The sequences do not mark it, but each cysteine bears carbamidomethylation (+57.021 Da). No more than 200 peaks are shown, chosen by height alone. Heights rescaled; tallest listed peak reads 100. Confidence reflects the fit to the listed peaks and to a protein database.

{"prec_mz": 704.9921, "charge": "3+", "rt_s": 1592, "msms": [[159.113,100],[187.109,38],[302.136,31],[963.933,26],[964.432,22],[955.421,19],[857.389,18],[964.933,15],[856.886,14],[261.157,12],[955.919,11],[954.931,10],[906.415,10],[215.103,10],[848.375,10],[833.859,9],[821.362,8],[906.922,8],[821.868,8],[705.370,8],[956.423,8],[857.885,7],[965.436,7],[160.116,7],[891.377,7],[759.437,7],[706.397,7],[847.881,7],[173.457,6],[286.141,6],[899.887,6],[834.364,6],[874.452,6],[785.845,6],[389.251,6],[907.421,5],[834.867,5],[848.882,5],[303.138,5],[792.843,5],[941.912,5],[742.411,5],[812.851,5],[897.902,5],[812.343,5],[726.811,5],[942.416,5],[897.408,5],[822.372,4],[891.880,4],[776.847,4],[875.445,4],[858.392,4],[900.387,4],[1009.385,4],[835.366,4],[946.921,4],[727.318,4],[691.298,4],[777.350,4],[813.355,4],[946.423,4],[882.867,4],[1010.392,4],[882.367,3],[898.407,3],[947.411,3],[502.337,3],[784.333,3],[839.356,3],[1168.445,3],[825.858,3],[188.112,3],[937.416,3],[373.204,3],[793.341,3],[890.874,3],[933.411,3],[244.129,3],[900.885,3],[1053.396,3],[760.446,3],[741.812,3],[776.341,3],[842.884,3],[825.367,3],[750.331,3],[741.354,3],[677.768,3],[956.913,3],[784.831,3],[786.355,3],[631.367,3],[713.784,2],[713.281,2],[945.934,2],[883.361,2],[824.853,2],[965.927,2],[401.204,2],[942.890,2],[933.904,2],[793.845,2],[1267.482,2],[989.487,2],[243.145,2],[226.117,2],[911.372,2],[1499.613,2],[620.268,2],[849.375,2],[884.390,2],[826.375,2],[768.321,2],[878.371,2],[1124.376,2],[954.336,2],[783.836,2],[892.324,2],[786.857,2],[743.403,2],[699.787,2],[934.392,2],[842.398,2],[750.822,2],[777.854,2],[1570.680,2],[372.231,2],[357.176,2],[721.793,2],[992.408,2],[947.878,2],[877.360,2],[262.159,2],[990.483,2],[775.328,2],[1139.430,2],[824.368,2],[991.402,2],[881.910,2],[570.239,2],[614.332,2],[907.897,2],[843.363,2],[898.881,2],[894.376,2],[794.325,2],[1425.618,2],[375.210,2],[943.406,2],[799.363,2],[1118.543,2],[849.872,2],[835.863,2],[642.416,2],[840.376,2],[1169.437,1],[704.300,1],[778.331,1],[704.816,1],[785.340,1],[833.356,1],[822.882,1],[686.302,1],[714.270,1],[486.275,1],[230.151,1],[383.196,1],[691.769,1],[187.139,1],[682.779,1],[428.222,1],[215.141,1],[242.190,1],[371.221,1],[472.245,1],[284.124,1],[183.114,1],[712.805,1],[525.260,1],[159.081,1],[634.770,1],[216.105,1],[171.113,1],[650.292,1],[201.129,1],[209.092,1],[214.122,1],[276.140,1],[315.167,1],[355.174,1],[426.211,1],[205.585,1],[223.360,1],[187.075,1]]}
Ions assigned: 261.157: y(2)+ +NK | 389.251: y(3)+ +K | 502.337: y(4)+ +L | 631.367: y(5)+ +E | 759.437: y(6)+ +Q | 874.452: y(7)+ +D | 989.487: y(8)+ +D | 1118.543: y(9)+ +E | 750.331: y(12)++ +TLE[Cation:Ca] | 1570.680: y(13)+ +A | 785.845: y(13)++ | 821.362: y(14)++ +A | 856.886: y(15)++ +A | 906.415: y(16)++ +V | 963.933: y(17)++ +D | 187.109: b(2)+ +SV | 302.136: b(3)+ +D | 401.204: b(4)+ +V | 472.245: b(5)+ +A | 243.145: y(2)-H2O+ | 244.129: y(2)-NH3+ | 372.231: y(3)-NH3+ | 742.411: y(6)-NH3+ | 371.221: y(6)-H2O++ | 691.298: y(11)-NH3++ | 741.812: y(12)-NH3++ | 776.847: y(13)-H2O++ | 847.881: y(15)-H2O++ | 848.375: y(15)-NH3++ | 897.408: y(16)-H2O++ | 954.931: y(17)-H2O++ | 955.421: y(17)-NH3++ | 284.124: b(3)-H2O+ | 383.196: b(4)-H2O+ | 525.260: b(6)-H2O+ | 159.113: a(2)+ | 171.113: internal-VA | 215.103: internal-VD | 215.141: internal-TL | 286.141: internal-DVA | 315.167: internal-AAAT | 357.176: internal-DVAA | 160.116: a(2)+ 13C | 188.112: b(2)+ 13C | 216.105: internal-VD 13C | 262.159: y(2)+ 13C | 303.138: b(3)+ 13C | 760.446: y(6)+ 13C | 777.350: y(13)-H2O++ 13C | 777.854: y(13)-H2O++ 13C2 | 821.868: y(14)++ 13C | 822.372: y(14)++ 13C2 | 848.882: y(15)-NH3++ 13C | 857.389: y(15)++ 13C | 857.885: y(15)++ 13C2 | 858.392: y(15)++ 13C3 | 897.902: y(16)-H2O++ 13C | 898.407: y(16)-H2O++ 13C2 | 906.922: y(16)++ 13C | 907.421: y(16)++ 13C2 | 955.919: y(17)-NH3++ 13C | 956.423: y(17)-NH3++ 13C2 | 964.432: y(17)++ 13C | 964.933: y(17)++ 13C2 | 965.436: y(17)++ 13C3 | 990.483: y(8)+ 13C
Potential peptides: {"SVDVAAATLEEDDQELKNK + a calcium ion in place of two protons (+37.947 Da) (site open)": "fairly confident, 90%"}
Source protein: Electron transfer flavoprotein FAD-binding domain protein (etfA, D5RDU7)
Location: 64-82
Observed mass: 2111.954 Da

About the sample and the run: The sample was taken from Fusobacterium nucleatum subsp. nucleatum ATCC 23726. Experimental condition: strain: ATCC 23726. The sample was digested using trypsin. Which instrument and fragmentation? Orbitrap Fusion and HCD.